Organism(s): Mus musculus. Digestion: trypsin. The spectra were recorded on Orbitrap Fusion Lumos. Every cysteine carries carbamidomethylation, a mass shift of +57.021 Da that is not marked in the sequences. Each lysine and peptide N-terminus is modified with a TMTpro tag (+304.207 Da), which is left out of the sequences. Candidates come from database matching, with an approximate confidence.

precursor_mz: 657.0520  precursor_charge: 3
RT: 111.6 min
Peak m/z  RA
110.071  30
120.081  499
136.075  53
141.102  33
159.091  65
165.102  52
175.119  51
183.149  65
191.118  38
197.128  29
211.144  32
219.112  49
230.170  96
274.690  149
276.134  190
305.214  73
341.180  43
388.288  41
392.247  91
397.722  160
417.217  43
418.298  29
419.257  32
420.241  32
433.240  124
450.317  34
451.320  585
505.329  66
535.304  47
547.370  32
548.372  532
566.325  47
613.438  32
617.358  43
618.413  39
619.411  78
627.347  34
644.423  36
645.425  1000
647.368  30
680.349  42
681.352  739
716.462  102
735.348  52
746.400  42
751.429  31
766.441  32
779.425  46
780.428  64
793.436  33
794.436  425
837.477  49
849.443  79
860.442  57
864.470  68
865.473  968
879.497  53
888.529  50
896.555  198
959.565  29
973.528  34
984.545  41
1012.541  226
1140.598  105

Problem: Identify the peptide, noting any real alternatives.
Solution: GGFDLAFQLAPPK (99%)

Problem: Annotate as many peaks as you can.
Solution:
- Imm-F, 120.081
- int. AF-CO, 191.118
- int. AF, 219.112
- y2²⁺, 274.690
- int. FQ, 276.134
- whole tag, 305.214
- b2, 419.257
- y1, 451.320
- y2, 548.372
- b3, 566.325
- y3, 645.425
- b4, 681.352
- y4, 716.462
- a5, 766.441
- b5, 794.436
- a6, 837.477
- b6, 865.473
- a7, 984.545
- b7, 1012.541
- b8, 1140.598

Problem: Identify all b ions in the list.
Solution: b2, b3, b4, b5, b6, b7 and b8.